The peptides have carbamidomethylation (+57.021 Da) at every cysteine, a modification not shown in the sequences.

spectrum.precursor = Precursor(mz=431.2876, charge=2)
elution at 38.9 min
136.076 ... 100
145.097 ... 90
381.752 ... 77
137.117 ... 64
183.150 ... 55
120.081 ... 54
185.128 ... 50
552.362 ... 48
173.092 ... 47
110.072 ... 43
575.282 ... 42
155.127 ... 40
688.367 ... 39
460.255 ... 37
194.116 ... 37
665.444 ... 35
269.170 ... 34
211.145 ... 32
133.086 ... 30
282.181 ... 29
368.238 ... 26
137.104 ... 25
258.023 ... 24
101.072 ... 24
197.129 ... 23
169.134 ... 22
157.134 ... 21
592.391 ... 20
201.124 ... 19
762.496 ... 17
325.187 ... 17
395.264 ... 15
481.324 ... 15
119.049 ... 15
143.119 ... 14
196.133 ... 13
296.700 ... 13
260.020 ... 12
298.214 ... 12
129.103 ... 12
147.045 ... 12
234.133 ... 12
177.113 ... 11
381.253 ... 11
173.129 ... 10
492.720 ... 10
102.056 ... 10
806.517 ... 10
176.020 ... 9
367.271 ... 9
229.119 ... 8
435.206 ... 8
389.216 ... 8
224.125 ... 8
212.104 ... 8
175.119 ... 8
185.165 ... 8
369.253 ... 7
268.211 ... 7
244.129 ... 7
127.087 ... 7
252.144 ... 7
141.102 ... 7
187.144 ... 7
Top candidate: VPLAIVNK[Label:13C(6)15N(2)] (secure)
Modifications: a heavy SILAC label on K8; Calculated mass: 860.5575 Da; Precursor neutral mass: 860.561 Da
Fragment ions: 137.117 [y(1)-H2O], 155.127 [y(1)], 169.134 [a(2)], 197.129 [b(2)], 252.144 [y(2)-NH3], 269.170 [y(2)], 282.181 [PLA internal], 298.214 [LAI internal], 368.238 [y(3)], 381.253 [b(4)], 381.752 [y(7)^2+], 395.264 [PLAI internal], 481.324 [y(4)], 552.362 [y(5)], 665.444 [y(6)], 762.496 [y(7)]

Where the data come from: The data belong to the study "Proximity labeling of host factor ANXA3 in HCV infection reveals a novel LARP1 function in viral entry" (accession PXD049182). SILAC-labeled Huh7.5 cells, biotin labeling, streptavidin pull-down of mixed light/heavy lysates, SDS-PAGE and in-gel trypsin digestion; nanoAcquity C18 60 min gradient, Q Exactive DDA top15 HCD. The sample: organism: Homo sapiens; hepatitis C virus; strain: Huh7.5; material: cell lysate streptavidin pull-down; extract: biotinylated proteins, streptavidin enrichment, in-gel trypsin digest. Enzyme: trypsin. The instrument was Q Exactive, and the fragmentation method was HCD.